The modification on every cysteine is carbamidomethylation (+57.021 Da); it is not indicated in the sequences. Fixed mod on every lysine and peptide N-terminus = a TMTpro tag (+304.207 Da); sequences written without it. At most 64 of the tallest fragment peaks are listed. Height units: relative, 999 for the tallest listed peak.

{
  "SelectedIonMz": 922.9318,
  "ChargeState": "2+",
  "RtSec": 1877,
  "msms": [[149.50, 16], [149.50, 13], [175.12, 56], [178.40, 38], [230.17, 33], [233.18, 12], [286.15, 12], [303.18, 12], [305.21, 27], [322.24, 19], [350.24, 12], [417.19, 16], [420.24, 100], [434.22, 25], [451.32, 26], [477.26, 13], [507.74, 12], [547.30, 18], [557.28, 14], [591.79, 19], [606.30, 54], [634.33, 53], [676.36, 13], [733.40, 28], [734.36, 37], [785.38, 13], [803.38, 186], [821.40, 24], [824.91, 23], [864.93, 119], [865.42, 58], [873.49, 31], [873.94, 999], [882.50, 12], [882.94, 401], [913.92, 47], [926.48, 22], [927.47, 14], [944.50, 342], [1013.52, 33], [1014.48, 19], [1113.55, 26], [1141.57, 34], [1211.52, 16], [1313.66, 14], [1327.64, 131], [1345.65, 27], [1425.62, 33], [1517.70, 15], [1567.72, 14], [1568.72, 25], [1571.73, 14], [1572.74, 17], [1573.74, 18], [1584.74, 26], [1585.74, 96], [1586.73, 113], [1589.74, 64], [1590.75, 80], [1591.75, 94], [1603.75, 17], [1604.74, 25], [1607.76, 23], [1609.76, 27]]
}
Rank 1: DGEQS[+79.9663]PNVSLMQR
Reliability: almost certain
Modifications: phosphorylation on S5
Molecular formula: C66[13C]7H123N20[15N]2O29PS
Calculated monoisotopic mass: 1843.8460 Da
Explained intensity: 60%
Backbone bonds with an ion: 11 of 12
Order not shown by the fragments: P6-N7
Fragment ions: 175.12 y_1; 286.15 y_2-NH3; 303.18 y_2; 305.21 intact tag; 417.19 y_3-NH3; 420.24 b_1; 434.22 y_3; 477.26 b_2; 547.30 y_4; 606.30 b_3; 634.33 y_5; 733.40 y_6; 734.36 b_4; 803.38 b_5-H3PO4; 873.94 precursor-H3PO4²⁺; 913.92 precursor-H2O²⁺; 926.48 y_8-H2O; 927.47 y_8-NH3; 944.50 y_8; 1013.52 y_9-H3PO4; 1014.48 b_7-H3PO4; 1113.55 b_8-H3PO4; 1141.57 y_10-H3PO4; 1211.52 b_8; 1313.66 b_10-H3PO4; 1327.64 y_12-H3PO4; 1425.62 y_12

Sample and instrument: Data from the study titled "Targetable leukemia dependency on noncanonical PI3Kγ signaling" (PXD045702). The sample material stems from Homo sapiens. Recorded for this sample: extract: phosphopeptide enrichment (Fe-NTA). Proteins were cut into peptides with trypsin. Spectra from Orbitrap Fusion Lumos, fragmentation method HCD.